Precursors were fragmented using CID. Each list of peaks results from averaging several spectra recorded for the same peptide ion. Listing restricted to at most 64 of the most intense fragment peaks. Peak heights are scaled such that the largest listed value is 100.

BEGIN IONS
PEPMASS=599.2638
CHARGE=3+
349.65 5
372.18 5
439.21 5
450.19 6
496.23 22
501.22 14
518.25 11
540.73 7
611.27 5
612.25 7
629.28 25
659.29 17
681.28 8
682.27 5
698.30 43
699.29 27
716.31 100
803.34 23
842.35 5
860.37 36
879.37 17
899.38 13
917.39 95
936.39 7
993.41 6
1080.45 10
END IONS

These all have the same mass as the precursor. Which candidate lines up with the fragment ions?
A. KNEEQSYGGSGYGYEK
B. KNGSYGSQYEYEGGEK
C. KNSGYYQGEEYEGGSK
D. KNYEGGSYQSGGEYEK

A - KNEEQSYGGSGYGYEK. Matched b and y ions stand at 15 for A, 0 for B, 0 for C and 3 for D.

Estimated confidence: confident, 99%
Assigned peaks: [(439.21, "y3"), (496.23, "y4"), (659.29, "y5"), (803.34, "y7"), (860.37, "y8"), (917.39, "y9"), (372.18, "b3"), (501.22, "b4"), (629.28, "b5"), (716.31, "b6"), (879.37, "b7"), (936.39, "b8"), (993.41, "b9"), (1080.45, "b10"), (540.73, "b10 2+"), (842.35, "y8-H2O"), (899.38, "y9-H2O"), (450.19, "y9-H2O 2+"), (611.27, "b5-H2O"), (612.25, "b5-NH3"), (698.30, "b6-H2O"), (349.65, "b6-H2O 2+"), (699.29, "b6-H2O M+1")]